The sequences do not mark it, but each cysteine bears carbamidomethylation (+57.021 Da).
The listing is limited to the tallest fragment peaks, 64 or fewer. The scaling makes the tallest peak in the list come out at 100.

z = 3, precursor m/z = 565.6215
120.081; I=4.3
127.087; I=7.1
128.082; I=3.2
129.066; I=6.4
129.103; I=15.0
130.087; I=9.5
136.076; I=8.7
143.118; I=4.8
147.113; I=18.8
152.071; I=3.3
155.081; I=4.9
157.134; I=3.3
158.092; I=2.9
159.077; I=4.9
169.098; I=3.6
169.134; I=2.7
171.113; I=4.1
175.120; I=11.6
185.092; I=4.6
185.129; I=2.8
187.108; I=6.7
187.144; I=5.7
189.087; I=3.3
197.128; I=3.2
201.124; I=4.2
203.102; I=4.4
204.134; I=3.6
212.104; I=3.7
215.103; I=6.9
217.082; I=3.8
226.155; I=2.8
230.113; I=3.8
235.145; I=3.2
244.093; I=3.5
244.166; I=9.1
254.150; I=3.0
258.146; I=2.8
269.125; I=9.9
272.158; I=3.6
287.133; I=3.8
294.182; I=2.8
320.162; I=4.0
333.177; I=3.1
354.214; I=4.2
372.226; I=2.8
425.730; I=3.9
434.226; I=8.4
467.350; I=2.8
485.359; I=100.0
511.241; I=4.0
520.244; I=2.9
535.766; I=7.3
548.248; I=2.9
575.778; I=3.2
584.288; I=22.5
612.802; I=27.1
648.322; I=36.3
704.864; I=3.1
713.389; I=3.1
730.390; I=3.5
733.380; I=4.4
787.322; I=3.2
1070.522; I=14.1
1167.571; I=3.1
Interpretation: GATGIAGPP(ox)GERGPQGEK, probability 0.65
Assignments: b2 at 129.066 | y1-H2O at 129.103 | y1-NH3 at 130.087 | y1 at 147.113 | b3-H2O at 212.104 | b3 at 230.113 | TGI-H2O internal at 254.150 | y2-H2O at 258.146 | b4-H2O at 269.125 | TGI internal at 272.158 | b4 at 287.133 | y3 at 333.177 | y10^2+ at 535.766 | y11-NH3^2+ at 575.778 | y11^2+ at 584.288 | y12^2+ at 612.802 | y13^2+ at 648.322 | y14^2+ at 704.864 | y15^2+ at 733.380 | y10 at 1070.522 | y11 at 1167.571

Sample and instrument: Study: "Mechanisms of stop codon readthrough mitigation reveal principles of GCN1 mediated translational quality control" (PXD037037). Species in the dataset: Caenorhabditis elegans and Homo sapiens. Proteins were cut into peptides with trypsin. For these measurements the instrument was Q Exactive HF and fragmentation was done by HCD.